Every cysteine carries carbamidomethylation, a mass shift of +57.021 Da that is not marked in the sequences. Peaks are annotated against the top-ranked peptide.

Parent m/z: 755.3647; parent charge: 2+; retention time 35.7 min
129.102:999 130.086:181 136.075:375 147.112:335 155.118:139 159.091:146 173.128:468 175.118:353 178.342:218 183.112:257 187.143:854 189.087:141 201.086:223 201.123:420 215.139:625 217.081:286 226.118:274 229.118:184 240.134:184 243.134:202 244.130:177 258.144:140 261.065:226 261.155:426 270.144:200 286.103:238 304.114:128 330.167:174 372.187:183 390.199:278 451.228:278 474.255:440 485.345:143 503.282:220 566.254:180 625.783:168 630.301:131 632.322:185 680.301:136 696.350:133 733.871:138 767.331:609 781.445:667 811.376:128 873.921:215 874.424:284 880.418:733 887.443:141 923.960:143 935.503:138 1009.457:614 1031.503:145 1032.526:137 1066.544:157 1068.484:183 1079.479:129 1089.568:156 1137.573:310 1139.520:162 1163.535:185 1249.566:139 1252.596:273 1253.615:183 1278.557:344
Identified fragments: y1 = 175.118, y3 = 451.228, y4 = 566.254, y5 = 680.301, y6 = 767.331, y7 = 880.418, y8 = 1009.457, b2 = 215.139, b3 = 330.167, b5 = 630.301, y9-NH3 = 1163.535, y10-NH3 = 1278.557, a2 = 187.143
Matches:
* TLDK(+43.01)ELSNDFER, moderate
* (+43.01)-TLDKELSNDFER, very low

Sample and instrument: The sample is from Arabidopsis thaliana. Conditions of this sample: material: whole seedlings; time: 11 days old. The enzyme used for digestion was trypsin. Setup: Orbitrap Fusion Lumos, HCD.